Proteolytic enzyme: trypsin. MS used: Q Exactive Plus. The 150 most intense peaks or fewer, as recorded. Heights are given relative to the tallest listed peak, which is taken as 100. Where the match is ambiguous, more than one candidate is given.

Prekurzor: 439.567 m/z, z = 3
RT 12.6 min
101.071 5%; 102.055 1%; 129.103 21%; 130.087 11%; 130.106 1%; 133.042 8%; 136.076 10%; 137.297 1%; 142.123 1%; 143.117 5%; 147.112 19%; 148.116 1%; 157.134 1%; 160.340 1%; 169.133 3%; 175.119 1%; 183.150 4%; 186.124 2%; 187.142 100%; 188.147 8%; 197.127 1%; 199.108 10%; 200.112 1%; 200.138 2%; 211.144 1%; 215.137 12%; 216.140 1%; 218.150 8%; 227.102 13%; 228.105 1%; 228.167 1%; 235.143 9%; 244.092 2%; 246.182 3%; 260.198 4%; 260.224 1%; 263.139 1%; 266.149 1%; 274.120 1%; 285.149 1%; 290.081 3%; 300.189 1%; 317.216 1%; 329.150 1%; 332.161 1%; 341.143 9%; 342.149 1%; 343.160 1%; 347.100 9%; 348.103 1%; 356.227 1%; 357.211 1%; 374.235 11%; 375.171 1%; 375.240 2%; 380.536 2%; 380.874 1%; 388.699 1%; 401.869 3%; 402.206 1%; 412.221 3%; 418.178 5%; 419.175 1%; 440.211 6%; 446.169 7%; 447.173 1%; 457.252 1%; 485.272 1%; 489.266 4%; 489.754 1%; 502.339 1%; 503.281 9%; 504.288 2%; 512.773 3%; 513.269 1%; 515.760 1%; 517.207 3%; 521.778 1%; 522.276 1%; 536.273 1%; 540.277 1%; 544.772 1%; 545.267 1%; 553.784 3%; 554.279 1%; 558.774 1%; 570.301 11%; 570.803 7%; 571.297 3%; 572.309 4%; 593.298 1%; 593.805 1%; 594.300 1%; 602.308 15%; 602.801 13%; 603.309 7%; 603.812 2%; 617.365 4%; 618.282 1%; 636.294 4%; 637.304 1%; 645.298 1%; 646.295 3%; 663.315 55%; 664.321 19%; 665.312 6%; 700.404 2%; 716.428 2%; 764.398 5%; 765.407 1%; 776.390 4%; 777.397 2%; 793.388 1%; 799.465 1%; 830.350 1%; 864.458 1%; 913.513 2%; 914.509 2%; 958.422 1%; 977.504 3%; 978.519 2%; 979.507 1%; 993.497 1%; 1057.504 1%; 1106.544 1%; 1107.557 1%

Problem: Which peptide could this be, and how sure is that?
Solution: LPENVKM[Oxidation]DQVK (0.99)

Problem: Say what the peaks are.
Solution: 147.112: y1; 246.182: y2; 374.235: y3; 489.266: y4; 636.294: y5; 764.398: y6; 977.504: y8; 1106.544: y9; 553.784: y9++; 602.308: y10++; 401.869: y10+++; 211.144: b2; 129.103: y1-H2O; 130.087: y1-NH3; 356.227: y3-H2O; 357.211: y3-NH3; 618.282: y5-H2O; 799.465: y7-CH4SO; 913.513: y8-CH4SO; 521.778: y9-CH4SO++; 544.772: y9-H2O++; 545.267: y9-NH3++; 593.298: y10-H2O++; 536.273: b5-NH3; 183.150: a2; 101.071: Q immonium; 102.055: E immonium; 130.106: y1-H2O isotope; 148.116: y1 isotope; 375.240: y3 isotope; 402.206: y10+++ isotope; 522.276: y9-CH4SO++ isotope; 765.407: y6 isotope; 914.509: y8-CH4SO isotope; 1107.557: y9 isotope